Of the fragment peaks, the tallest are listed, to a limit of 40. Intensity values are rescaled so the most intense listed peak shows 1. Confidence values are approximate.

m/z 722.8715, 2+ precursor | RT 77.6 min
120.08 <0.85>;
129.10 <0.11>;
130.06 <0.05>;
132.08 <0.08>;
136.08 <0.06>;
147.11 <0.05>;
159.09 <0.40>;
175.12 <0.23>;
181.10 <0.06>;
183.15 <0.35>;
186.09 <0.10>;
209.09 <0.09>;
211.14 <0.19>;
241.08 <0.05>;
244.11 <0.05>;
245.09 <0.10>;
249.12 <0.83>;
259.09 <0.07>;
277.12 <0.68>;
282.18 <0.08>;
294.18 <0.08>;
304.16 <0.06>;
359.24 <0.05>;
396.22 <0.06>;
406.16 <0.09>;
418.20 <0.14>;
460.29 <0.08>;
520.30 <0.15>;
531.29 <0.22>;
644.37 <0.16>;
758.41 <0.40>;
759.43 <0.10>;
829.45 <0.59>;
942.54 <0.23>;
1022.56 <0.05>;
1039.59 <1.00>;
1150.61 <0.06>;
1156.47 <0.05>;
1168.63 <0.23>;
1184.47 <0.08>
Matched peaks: 175.12 -> y1 | 304.16 -> y2 | 418.20 -> y3 | 531.29 -> y4 | 644.37 -> y5 | 758.41 -> y6 | 829.45 -> y7 | 942.54 -> y8 | 1039.59 -> y9 | 520.30 -> y9^2 | 1168.63 -> y10 | 277.12 -> b2 | 406.16 -> b3 | 1022.56 -> y9-17 | 1150.61 -> y10-18 | 249.12 -> a2 | 183.15 -> internal PL-28 | 211.14 -> internal PL | 241.08 -> internal EE-18 | 259.09 -> internal EE | 282.18 -> internal PLA | 396.22 -> internal PLAN | 120.08 -> immonium F
Proposed peptide: FEEPLANLLNER, probability 0.99
Elemental formula: C64H101N17O21
Calculated mass: 1443.7358 Da
Share of listed intensity explained: 81%
Bond coverage: 10 of 11
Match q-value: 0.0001
Observed mass: 1443.728 Da
Residues the ladder does not order: F1-E2

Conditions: The sample analysed here came from Mus musculus. Recorded for this sample: material: male germ cells; fraction: fraction 2. Enzyme: trypsin. The mass spectrometer used was Q Exactive HF, with HCD as the fragmentation method.